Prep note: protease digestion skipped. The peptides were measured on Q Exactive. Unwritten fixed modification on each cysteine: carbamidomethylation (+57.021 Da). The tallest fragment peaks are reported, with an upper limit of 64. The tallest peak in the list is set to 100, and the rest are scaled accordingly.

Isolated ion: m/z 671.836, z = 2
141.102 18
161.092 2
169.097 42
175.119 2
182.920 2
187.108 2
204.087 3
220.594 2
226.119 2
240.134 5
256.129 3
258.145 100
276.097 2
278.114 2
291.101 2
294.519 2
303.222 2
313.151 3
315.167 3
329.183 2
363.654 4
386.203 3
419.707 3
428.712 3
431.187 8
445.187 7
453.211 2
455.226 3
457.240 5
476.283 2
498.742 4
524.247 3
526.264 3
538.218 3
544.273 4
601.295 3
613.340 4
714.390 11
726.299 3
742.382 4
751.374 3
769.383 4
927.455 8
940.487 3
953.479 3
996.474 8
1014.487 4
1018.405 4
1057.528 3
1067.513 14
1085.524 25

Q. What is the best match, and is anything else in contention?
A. DKAAASGPASASAPAA (confidence 0.99)

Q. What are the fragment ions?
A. internal PA-CO = 141.102, y2 = 161.092, internal PA = 169.097, b2-H2O = 226.119, y3-H2O = 240.134, internal PAS = 256.129, y3 = 258.145, internal ASGP = 313.151, b3 = 315.167, y4 = 329.183, b4 = 386.203, b10-H2O 2+ = 419.707, b10 2+ = 428.712, b11-H2O 2+ = 455.226, b5 = 457.240, b12-H2O 2+ = 498.742, b6-H2O = 526.264, b6 = 544.273, b7 = 601.295, b9-H2O = 751.374, b9 = 769.383, b11 = 927.455, b12-H2O = 996.474, b12 = 1014.487, a13 = 1057.528, b13-H2O = 1067.513, b13 = 1085.524

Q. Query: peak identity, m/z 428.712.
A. m/z 428.712: b10 2+, the first 10 residues (DKAAASGPAS), charge 2+.

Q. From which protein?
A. Integral membrane protein 2C (Itm2c, Q91VK4, Mus musculus), residues 19 to 34.